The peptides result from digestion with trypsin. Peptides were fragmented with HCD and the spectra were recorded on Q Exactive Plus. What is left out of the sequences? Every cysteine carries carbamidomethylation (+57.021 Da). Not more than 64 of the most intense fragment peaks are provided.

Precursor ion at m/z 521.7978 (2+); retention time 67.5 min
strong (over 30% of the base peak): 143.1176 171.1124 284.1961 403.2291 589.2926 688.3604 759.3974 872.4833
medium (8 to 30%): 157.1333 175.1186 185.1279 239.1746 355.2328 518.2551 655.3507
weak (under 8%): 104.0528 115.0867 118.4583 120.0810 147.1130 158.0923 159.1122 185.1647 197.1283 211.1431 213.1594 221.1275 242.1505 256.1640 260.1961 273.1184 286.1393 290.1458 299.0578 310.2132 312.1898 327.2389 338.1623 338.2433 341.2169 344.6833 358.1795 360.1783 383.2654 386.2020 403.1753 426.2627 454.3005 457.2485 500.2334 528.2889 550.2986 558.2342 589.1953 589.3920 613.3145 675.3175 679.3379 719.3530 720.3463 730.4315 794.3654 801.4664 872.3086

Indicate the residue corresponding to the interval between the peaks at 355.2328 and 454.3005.
A residue mass of 99.0684, that of valine (V), matches the observed gap of 99.0677.

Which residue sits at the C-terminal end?
Arginine, R.

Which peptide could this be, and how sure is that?
AVLAVADLDR - 99%

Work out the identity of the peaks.
175.1186 y1
290.1458 y2
403.2291 y3
518.2551 y4
589.2926 y5
688.3604 y6
344.6833 y6^2+
759.3974 y7
872.4833 y8
171.1124 b2
284.1961 b3
355.2328 b4
454.3005 b5
158.0923 y1-17
273.1184 y2-17
386.2020 y3-17
143.1176 a2
327.2389 a4
157.1333 int(LA-28)
185.1279 int(LA)
185.1647 int(VL-28)
213.1594 int(VL)
242.1505 int(AVA)
286.1393 int(VAD)
383.2654 int(VLAV)

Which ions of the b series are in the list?
b2, b3, b4 and b5.

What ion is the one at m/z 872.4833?
That peak, m/z 872.4833, is y8: the last 8 residues (LAVADLDR), charge 1+.

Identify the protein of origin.
T-complex protein 1 subunit epsilon (AXG93_392s1240, A0A176WSJ9), residues 188 to 197.

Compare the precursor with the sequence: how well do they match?
Theory gives m/z 521.7982; the error is then -0.8 ppm.